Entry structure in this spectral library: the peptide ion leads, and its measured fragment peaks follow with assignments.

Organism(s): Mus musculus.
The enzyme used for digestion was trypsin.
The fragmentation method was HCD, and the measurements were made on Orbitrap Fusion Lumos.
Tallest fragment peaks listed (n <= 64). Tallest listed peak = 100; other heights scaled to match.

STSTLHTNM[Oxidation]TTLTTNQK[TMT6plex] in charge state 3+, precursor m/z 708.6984
143.081	15	?
145.097	12	?
157.097	16	?
161.092	23	a2
167.081	19	?
171.076	14	b2-H2O
175.108	8	?
178.203	47	?
185.092	36	?
187.144	9	?
189.087	25	b2
230.170	40	tag ion
244.157	7	y2-NH3^2
254.113	29	?
258.109	9	b3-H2O
272.124	14	?
276.167	56	?
280.166	9	?
298.176	7	?
313.244	9	?
341.145	8	?
359.156	12	b4-H2O
376.276	88	y1
487.308	20	y2-NH3
487.752	8	?
504.334	57	y2
575.279	22	?
578.260	8	?
578.759	9	?
587.765	7	?
599.313	7	a6
601.350	15	y3-NH3
618.377	60	y3
627.309	11	b6
662.310	21	?
663.313	22	?
702.397	10	y4-NH3
719.425	48	y4
728.358	12	b7
763.358	31	?
784.452	8	?
785.449	10	?
803.447	12	y5-NH3
820.473	42	y5
842.397	7	b8
843.405	13	?
876.443	11	?
877.443	14	?
933.557	16	y6
973.495	49	?
974.497	100	?
990.439	14	?
1060.524	7	?
1061.529	27	?
1091.492	6	?
1110.524	6	?
1147.557	9	?
1148.560	42	?
1156.514	9	?
1173.523	7	b11-H2O
1174.523	13	?
1192.531	7	?
1244.617	7	?
1245.615	25	?
Chance of being right: 0.99